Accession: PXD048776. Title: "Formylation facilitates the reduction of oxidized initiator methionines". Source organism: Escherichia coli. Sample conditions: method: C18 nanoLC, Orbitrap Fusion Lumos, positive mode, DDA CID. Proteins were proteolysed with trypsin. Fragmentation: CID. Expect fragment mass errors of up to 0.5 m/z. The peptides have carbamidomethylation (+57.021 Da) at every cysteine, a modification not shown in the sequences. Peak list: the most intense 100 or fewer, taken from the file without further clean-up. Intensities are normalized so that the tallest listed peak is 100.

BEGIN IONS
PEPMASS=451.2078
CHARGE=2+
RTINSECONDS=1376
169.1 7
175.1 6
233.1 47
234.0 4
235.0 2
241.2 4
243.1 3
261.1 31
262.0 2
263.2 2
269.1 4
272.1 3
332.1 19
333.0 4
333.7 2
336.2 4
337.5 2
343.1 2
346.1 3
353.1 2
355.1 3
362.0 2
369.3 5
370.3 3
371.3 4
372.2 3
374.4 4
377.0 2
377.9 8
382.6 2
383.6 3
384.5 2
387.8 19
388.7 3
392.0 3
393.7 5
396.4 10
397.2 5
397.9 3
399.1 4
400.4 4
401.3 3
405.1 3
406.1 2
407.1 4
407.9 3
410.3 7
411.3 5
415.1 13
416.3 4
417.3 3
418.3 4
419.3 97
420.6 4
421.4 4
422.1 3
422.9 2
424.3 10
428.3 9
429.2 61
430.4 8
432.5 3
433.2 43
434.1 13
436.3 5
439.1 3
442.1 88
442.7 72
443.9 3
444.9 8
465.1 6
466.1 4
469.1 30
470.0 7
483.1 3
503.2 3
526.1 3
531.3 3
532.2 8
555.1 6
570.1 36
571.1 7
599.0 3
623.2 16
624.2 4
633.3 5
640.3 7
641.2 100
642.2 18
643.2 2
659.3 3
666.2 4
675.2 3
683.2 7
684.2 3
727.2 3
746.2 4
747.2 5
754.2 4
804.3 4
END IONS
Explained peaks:
  469.1 y4
  570.1 y5
  641.2 y6
  261.1 b2
  332.1 b3
  433.2 b4
  659.3 b6
  746.2 b7
  623.2 y6-H2O
  415.1 b4-H2O
  233.1 a2
  442.1 precursor-H2O^2
  416.3 b4-H2O isotope
  434.1 b4 isotope
  470.0 y4 isotope
  571.1 y5 isotope
  624.2 y6-H2O isotope
  642.2 y6 isotope
Leading candidate: M(ox)IATPESH, 99%
Elemental formula: C37H60N10O14S
Share of listed intensity explained: 46%
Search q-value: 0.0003
From protein: Dipeptide and tripeptide permease B (dtpB, P36837)
Residues: 482-489
Taxon: Escherichia coli
Stretches of unproven order: M1-I2, P5-E6